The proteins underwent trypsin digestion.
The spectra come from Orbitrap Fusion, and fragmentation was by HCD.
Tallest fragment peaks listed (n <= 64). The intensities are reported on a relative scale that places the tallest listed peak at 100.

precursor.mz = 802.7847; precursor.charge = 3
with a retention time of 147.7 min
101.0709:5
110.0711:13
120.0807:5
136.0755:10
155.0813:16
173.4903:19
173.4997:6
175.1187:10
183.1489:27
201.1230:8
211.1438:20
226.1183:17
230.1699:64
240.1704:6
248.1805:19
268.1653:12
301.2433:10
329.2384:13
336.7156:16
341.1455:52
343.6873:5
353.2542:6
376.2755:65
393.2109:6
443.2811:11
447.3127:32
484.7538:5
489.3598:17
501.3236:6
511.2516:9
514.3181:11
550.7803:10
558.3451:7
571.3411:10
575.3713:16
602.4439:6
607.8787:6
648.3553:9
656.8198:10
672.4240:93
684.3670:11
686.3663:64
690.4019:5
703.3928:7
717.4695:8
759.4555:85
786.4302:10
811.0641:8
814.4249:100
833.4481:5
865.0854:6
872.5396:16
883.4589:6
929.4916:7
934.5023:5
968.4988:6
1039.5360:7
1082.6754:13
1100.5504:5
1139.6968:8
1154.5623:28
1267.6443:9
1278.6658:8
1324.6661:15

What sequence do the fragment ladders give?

The neutral mass calculated from the precursor m/z 802.7847 and charge 3+ is 2405.332 Da.

y-ion series, C-terminus onward, starting at 19.018 (water plus a proton):
y1 376.2755: +357.2577 = K(+229.16)
y2 447.3127: +71.0372 = A
y3 575.3713: +128.0586 = Q
y4 672.4240: +97.0527 = P
y5 759.4555: +87.0315 = S
y6 872.5396: +113.0841 = L/I
y8 1082.6754: +210.1358 = possibly L/I + P
y9 1139.6968: +57.0214 = G
From the last y ion to the whole peptide (MH+): 1266.64 = a gap that this step does not resolve

b ions, from the N-terminus, starting at a proton (1.007):
b1 329.2384: +328.2311 = V with the terminal +229.16
b2 443.2811: +114.0427 = N
b3 514.3181: +71.0370 = A
b4 571.3411: +57.0230 = G
b5 686.3663: +115.0252 = D
b6 814.4249: +128.0586 = Q
b8 968.4988: +154.0739 = possibly G + P
b9 1039.5360: +71.0372 = A
b10 1154.5623: +115.0263 = D
b11 1267.6443: +113.0820 = L/I
b12 1324.6661: +57.0218 = G

Combined: (+229.16)-VNAGDQ(154.0739 Da)ADLG(210.1358 Da)LSPQAK(+229.16). These steps give only the mass of each gap. I and L are not distinguished.

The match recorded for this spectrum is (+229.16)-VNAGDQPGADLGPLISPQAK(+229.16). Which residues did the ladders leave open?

PG weighs 154.074, for the gap of 154.0739.
PL weighs 210.137, for the gap of 210.1358.
Peptide mass: 2405.332 Da (calculated).

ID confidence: 0.99
Ions assigned: 101.0709: Imm-Q | 155.0813: internal-PG | 183.1489: internal-PL-CO | 201.1230: internal-IS | 211.1438: internal-PL | 226.1183: internal-QP | 230.1699: cleaved tag | 268.1653: internal-LGP | 301.2433: a(1)+ | 329.2384: b(1)+ | 336.7156: y(4)++ | 341.1455: internal-DQP | 376.2755: y(1)+ | 443.2811: b(2)+ | 447.3127: y(2)+ | 511.2516: internal-PGADLG | 514.3181: b(3)+ | 558.3451: y(3)-NH3+ | 571.3411: b(4)+ | 575.3713: y(3)+ | 672.4240: y(4)+ | 686.3663: b(5)+ | 759.4555: y(5)+ | 786.4302: a(6)+ | 814.4249: b(6)+ | 872.5396: y(6)+ | 968.4988: b(8)+ | 1039.5360: b(9)+ | 1082.6754: y(8)+ | 1139.6968: y(9)+ | 1154.5623: b(10)+ | 1267.6443: b(11)+ | 1324.6661: b(12)+